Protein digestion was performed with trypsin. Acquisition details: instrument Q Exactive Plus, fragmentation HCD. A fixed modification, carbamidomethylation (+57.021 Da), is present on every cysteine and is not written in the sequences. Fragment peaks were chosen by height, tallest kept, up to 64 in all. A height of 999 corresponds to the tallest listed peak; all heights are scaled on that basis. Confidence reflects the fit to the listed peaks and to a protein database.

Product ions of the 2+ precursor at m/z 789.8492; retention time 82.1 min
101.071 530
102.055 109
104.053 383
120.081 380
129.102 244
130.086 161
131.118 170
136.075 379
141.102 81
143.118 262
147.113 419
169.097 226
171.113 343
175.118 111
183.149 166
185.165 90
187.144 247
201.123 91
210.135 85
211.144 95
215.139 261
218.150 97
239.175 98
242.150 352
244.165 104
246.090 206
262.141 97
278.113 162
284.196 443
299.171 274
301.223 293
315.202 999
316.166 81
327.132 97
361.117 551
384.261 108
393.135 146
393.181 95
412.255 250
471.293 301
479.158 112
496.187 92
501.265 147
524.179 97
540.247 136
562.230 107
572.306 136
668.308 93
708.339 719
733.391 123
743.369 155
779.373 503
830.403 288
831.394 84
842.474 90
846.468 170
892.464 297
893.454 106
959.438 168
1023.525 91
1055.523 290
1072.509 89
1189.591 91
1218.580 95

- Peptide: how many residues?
  It has 13 residues.

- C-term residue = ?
  The residue is lysine (K).

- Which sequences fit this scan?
  MNDYYIAPAFMDK (prob. 0.99)

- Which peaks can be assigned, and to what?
  104.05 (imm M) | 120.08 (imm F) | 129.10 (y1-H2O) | 130.09 (y1-NH3) | 136.08 (imm Y) | 147.11 (y1) | 246.09 (b2) | 262.14 (y2) | 316.17 (internal PAF) | 361.12 (b3) | 393.18 (y3) | 496.19 (a4) | 524.18 (b4) | 540.25 (y4) | 562.23 (internal PAFMD) | 708.34 (y6) | 779.37 (y7) | 892.46 (y8) | 1055.52 (y9) | 1218.58 (y10)

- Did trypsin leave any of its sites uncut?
  There are none.

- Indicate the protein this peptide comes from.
  Ribulose bisphosphate carboxylase/oxygenase activase, chloroplastic (AXG93_3242s1460, A0A176WIP6), residues 128 to 140 (other genes whose proteins hold it: 1).

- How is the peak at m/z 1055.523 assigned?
  The m/z 1055.523 peak is y9, meaning the last 9 residues (YIAPAFMDK), charge 1+.

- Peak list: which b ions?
  b2, b3 and b4.